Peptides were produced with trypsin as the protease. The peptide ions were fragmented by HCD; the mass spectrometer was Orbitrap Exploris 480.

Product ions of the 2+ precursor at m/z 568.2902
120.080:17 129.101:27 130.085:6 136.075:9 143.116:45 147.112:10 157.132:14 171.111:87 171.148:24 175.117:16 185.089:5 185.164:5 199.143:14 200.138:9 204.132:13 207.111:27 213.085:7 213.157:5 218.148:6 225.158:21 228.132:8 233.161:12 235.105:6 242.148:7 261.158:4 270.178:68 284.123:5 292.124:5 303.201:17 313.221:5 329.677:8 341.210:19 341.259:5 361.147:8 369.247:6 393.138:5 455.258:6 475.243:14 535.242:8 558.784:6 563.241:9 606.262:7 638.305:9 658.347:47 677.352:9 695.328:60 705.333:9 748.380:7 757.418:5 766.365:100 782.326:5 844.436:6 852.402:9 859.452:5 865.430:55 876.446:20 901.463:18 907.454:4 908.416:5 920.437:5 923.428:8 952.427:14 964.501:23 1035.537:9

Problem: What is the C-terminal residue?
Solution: Arginine, written R.

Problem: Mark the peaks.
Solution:
  175.117 y1
  658.347 y6
  329.677 y6++
  757.418 y7
  844.436 y8
  901.463 y9
  235.105 b2
  292.124 b3
  361.147 b4-H2O
  207.111 a2
  120.080 immonium F

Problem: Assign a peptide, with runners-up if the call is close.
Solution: SFGSVPATVDR (prob. 99%)